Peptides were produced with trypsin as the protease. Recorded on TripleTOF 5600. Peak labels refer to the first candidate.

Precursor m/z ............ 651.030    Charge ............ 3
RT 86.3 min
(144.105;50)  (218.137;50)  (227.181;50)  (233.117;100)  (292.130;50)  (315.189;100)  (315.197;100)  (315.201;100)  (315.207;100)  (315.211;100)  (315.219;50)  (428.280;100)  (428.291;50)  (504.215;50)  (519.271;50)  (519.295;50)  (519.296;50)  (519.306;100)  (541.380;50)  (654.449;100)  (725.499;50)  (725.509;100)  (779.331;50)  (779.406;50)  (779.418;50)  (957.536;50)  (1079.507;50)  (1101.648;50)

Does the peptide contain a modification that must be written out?
No reportable modification.

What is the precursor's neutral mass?
First m/z − 1.00728, then × 3: 1950.068 Da.

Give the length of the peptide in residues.
19 residues.

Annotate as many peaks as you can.
y3 +PAK 315.201
y4 +L 428.291
y5 +L 541.380
y6 +L 654.449
y7 +A 725.499
y11 1101.648
b5 519.295
b7 +PY 779.406
b11 1079.507
int(SGF) 292.130

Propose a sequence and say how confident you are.
KSGFVPYAGDGFALLLPAK
Estimated probability: 0.99